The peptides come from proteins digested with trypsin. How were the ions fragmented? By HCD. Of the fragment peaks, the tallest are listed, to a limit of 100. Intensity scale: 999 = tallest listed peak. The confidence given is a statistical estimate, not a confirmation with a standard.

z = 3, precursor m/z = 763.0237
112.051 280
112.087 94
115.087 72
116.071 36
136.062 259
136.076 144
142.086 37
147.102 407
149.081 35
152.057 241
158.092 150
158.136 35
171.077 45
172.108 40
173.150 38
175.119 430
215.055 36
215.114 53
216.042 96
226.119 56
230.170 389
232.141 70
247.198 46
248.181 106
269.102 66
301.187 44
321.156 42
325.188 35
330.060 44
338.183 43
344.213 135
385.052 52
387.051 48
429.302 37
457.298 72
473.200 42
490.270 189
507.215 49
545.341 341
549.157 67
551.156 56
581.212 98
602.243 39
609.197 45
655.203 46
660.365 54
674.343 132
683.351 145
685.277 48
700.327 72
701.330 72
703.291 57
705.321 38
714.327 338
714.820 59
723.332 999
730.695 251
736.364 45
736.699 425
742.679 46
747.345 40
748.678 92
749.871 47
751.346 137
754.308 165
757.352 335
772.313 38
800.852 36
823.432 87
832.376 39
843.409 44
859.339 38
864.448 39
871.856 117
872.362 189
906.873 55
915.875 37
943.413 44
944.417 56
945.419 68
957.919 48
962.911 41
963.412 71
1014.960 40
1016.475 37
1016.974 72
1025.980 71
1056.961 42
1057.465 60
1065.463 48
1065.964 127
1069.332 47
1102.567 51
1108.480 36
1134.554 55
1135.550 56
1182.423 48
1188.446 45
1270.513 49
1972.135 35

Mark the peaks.
y1 +R at 175.12, y2 +G at 232.14, y5 +SLL at 545.34, y6 +D at 660.37, y7 +Y at 823.43, y8^2+ +R at 490.27, y16^2+ at 843.41, b1 +[TMT6plex]-Y[Phospho] at 473.20, b2 +E at 602.24, b3 +T at 703.29, b13^2+ at 871.86, b17^2+ at 1056.96, y1-17 at 158.09, y2-17 at 215.11, y10-17 at 1134.55, b3-18 at 685.28, b4-18 at 772.31, b5-18 at 859.34, b15-18^2+ at 962.91, b15-17^2+ at 963.41, precursor-17^3+ at 757.35, imm R-17 at 112.09, imm Y at 136.08, imm Y(ph) at 216.04, cleaved tag at 230.17, b13^2+ M+1 at 872.36, b17^2+ M+1 at 1057.47, y10-17 M+1 at 1135.55

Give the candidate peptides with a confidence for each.
[TMT6plex]-Y[Phospho]ETSSTSAGDRYDSLLGR (near certain, 99%)

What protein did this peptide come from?
Protein phosphatase 1 regulatory subunit 12A (PPP1R12A, O14974), residues 890 to 907.

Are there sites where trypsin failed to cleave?
1, after R11.

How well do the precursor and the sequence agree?
Calc. m/z 763.0196, error +5.4 ppm.